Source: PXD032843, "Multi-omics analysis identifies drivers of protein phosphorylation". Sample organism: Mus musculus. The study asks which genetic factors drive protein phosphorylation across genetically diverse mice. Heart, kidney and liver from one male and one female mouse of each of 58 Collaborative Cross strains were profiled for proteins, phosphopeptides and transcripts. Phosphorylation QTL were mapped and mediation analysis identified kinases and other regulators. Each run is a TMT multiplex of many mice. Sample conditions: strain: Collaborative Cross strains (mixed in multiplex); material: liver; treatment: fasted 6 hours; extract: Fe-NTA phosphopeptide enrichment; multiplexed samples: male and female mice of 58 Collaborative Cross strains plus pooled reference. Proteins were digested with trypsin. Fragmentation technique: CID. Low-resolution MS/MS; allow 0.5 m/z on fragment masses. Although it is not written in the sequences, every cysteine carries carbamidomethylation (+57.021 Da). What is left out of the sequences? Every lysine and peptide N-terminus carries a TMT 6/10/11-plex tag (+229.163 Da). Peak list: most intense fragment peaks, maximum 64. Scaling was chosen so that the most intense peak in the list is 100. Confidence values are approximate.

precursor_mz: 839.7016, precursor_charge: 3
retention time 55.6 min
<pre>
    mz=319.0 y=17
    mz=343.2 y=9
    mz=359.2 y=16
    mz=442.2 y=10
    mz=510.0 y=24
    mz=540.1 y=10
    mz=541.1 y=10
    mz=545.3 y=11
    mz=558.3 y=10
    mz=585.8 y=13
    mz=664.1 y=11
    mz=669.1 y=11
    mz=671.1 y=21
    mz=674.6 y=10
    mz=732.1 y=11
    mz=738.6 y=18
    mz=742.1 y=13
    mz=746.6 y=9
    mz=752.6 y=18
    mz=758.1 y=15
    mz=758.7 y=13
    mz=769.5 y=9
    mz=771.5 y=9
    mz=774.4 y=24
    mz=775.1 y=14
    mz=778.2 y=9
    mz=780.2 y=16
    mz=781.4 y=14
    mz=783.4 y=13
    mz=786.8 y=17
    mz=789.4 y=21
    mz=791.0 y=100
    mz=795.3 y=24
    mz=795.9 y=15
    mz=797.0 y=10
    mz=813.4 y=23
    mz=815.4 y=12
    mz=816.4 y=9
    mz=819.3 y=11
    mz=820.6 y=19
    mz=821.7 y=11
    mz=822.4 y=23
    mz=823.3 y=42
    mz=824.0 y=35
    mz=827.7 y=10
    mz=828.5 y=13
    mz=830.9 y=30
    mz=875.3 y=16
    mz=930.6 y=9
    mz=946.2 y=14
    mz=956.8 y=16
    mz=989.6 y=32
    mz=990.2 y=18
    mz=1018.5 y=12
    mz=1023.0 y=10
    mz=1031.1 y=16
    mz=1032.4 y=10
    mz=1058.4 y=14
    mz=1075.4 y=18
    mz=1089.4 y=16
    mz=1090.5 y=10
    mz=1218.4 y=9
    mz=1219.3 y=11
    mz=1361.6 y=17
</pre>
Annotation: b1 (343.2); y3 (359.2); y4-H3PO4 (442.2); y4 (540.1); y9 2+ (585.8); y5 (669.1); b10 2+ (674.6); b5 (819.3); b15 2+ (989.6); b7 (1018.5); b8 (1089.4); b8 iso1 (1090.5)
Best match: LPEYSQAAEEEEDQET(+79.97)PSR
Probability correct: 90%
Other candidates: LPEYSQAAEEEEDQETPS(+79.97)R, 5%
These differ only in where the modification sits.
PTMs: phosphorylation on T16; Molecular formula: C99[13C]4H159N25[15N]O45P; Cleavages seen: 8 of 18; Protein: MKIAA0670 protein (Acin1, Q80TU6); Residues whose order the peaks leave open: P2-S5, Q6-A7, E11-Q14, P17-R19